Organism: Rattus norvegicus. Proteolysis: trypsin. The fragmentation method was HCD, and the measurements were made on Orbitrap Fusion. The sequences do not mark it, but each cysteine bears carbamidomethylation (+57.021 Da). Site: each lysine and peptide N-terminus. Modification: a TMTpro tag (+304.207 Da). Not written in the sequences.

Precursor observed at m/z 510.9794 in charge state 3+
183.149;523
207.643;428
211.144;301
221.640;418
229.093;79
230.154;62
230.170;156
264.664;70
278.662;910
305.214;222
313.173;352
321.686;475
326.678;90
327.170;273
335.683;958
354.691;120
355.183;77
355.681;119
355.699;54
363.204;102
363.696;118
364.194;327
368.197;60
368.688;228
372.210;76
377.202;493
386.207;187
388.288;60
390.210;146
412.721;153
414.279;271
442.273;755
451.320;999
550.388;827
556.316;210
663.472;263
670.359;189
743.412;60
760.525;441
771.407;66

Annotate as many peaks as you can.
y1 451.32, y2 550.39, y3 663.47, y4 760.53, b1 442.27, b1++ 221.64, b2 556.32, b2++ 278.66, b3 670.36, b3++ 335.68, b4 771.41, b4++ 386.21, b3-H2O++ 326.68, b3-NH3++ 327.17, b4-H2O++ 377.20, a1 414.28, a4 743.41, int(PL-CO) 183.15, int(PL) 211.14, int(NN) 229.09, cleaved tag 305.21

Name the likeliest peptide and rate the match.
HNNTPLVK (near certain)

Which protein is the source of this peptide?
Metabotropic glutamate receptor 3 (Grm3, P31422), residues 601 to 608.